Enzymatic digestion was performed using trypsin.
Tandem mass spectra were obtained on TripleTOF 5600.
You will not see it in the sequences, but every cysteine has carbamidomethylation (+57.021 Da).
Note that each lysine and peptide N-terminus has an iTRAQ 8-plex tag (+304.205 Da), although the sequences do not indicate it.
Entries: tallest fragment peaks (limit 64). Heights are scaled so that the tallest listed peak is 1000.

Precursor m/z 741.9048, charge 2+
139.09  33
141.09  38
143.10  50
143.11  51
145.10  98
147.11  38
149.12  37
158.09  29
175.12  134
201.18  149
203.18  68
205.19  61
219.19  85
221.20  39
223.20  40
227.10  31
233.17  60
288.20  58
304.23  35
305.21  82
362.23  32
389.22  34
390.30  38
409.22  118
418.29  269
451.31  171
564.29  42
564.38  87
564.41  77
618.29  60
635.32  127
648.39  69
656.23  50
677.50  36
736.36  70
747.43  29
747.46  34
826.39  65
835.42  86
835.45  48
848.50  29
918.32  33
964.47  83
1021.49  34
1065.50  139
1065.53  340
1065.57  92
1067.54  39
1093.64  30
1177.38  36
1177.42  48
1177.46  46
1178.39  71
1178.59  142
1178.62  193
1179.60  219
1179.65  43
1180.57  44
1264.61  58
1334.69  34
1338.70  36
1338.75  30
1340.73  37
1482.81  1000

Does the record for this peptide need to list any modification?
The answer is no.

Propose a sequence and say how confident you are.
ITEVTPESFR, probability 0.99

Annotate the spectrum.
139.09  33 ?
141.09  38 ?
143.10  50 ?
143.11  51 ?
145.10  98 ?
147.11  38 ?
149.12  37 ?
158.09  29 y1-NH3
175.12  134 y1
201.18  149 ?
203.18  68 ?
205.19  61 ?
219.19  85 ?
221.20  39 ?
223.20  40 ?
227.10  31 ?
233.17  60 ?
288.20  58 ?
304.23  35 ?
305.21  82 ?
362.23  32 ?
389.22  34 ?
390.30  38 a1
409.22  118 y3
418.29  269 b1
451.31  171 ?
564.29  42 ?
564.38  87 ?
564.41  77 ?
618.29  60 y5-NH3
635.32  127 y5
648.39  69 b3
656.23  50 ?
677.50  36 ?
736.36  70 y6
747.43  29 ?
747.46  34 b4
826.39  65 ?
835.42  86 y7
835.45  48 ?
848.50  29 b5
918.32  33 ?
964.47  83 y8
1021.49  34 ?
1065.50  139 ?
1065.53  340 y9
1065.57  92 ?
1067.54  39 ?
1093.64  30 ?
1177.38  36 ?
1177.42  48 ?
1177.46  46 ?
1178.39  71 ?
1178.59  142 ?
1178.62  193 ?
1179.60  219 ?
1179.65  43 ?
1180.57  44 ?
1264.61  58 ?
1334.69  34 ?
1338.70  36 ?
1338.75  30 ?
1340.73  37 ?
1482.81  1000 precursor

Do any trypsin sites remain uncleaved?
The peptide contains none.

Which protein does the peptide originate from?
Collagen type XII alpha 1 chain (COL12A1, A0ABI7XGY5), residues 1662 to 1671.

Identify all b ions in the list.
b1, b3, b4 and b5.

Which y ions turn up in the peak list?
y1, y3, y5, y6, y7, y8 and y9.